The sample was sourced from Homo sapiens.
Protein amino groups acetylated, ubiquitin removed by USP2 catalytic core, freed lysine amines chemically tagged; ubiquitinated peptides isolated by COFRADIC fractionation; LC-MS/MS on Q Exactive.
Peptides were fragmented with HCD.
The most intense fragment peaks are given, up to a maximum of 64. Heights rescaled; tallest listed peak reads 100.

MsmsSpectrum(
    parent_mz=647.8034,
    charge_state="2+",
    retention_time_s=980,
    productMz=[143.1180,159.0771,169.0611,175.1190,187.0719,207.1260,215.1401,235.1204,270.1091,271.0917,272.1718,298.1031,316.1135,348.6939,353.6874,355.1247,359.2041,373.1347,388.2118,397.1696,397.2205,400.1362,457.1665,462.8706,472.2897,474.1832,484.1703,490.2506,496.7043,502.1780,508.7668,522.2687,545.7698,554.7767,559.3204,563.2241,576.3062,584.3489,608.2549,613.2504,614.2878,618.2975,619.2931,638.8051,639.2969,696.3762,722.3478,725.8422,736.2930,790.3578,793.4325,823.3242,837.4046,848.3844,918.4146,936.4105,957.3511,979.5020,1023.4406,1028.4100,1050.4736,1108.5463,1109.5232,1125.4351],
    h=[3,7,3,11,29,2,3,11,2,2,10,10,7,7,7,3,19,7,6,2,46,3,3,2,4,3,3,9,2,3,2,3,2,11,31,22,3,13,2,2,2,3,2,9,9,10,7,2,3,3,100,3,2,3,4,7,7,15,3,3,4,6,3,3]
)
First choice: GEEGEPHSISPR, 0.99
Modified residues: none
Chemical formula: C53H83N17O21
Backbone bonds with an ion: 11 of 11
Neutral mass: 1293.592 Da
Peaks accounted for: 175.1190 = y1, 272.1718 = y2, 359.2041 = y3, 472.2897 = y4, 559.3204 = y5, 696.3762 = y6, 348.6939 = y6^2, 793.4325 = y7, 397.2205 = y7^2, 979.5020 = y9, 490.2506 = y9^2, 1108.5463 = y10, 554.7767 = y10^2, 619.2931 = y11^2, 187.0719 = b2, 316.1135 = b3, 373.1347 = b4, 502.1780 = b5, 736.2930 = b7, 823.3242 = b8, 936.4105 = b9, 1023.4406 = b10, 388.2118 = y7-H2O^2, 545.7698 = y10-H2O^2, 169.0611 = b2-H2O, 298.1031 = b3-H2O, 355.1247 = b4-H2O, 484.1703 = b5-H2O, 159.0771 = a2, 474.1832 = a5, 638.8051 = precursor-H2O^2, 639.2969 = precursor-NH3^2, 207.1260 = int. PH-CO, 235.1204 = int. PH, 522.2687 = int. PHSIS